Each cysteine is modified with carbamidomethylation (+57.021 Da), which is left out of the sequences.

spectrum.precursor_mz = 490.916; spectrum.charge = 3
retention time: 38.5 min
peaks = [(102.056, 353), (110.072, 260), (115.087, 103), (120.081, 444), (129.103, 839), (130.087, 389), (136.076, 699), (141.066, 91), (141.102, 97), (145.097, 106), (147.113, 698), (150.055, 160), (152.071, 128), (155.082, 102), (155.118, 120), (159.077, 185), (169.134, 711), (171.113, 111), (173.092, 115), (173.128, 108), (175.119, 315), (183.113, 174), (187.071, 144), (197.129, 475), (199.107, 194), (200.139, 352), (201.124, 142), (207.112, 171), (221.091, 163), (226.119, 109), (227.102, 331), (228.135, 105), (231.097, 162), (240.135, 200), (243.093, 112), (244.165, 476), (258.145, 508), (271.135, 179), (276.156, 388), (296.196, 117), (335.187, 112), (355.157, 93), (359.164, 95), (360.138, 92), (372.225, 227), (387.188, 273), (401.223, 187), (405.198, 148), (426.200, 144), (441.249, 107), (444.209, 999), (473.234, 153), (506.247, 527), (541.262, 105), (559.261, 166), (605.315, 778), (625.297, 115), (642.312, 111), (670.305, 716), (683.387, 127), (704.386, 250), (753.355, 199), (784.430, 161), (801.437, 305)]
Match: KEDAPEPVVTEEK
Match confidence: 0.99
Modifications: none
Molecular formula: C63H103N15O25
Backbone bonds with an ion: 10 of 12
Source protein: AT hook Transcription Factor family (attf-2, O17406)
Protein positions: 113-125
Neutral mass: 1469.726 Da
Residues whose order the peaks leave open: K1-E2, D3-A4
Assignments: y_1 at 147.11, y_2 at 276.16, y_3 at 405.20, y_4 at 506.25, y_5 at 605.32, y_6 at 704.39, y_7 at 801.44, y_7++ at 401.22, b_2 at 258.15, b_4 at 444.21, b_5 at 541.26, b_5++ at 271.14, b_6 at 670.31, y_1-H2O at 129.10, y_1-NH3 at 130.09, y_3-H2O at 387.19, b_2-H2O at 240.14, b_4-H2O at 426.20, a_6 at 642.31, internal-DA-CO at 159.08, internal-PV-CO at 169.13, internal-VT-CO at 173.13, internal-VT-H2O at 183.11, internal-DA at 187.07, internal-PV at 197.13, internal-PE-CO at 199.11, internal-VT at 201.12, internal-PE at 227.10, internal-TE at 231.10, internal-PVV at 296.20, internal-TEE at 360.14, immonium E at 102.06

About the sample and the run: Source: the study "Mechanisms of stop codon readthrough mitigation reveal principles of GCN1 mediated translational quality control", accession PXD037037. The study covers Caenorhabditis elegans and Homo sapiens. The peptides result from digestion with trypsin. Instrument: Q Exactive HF; fragmentation: HCD.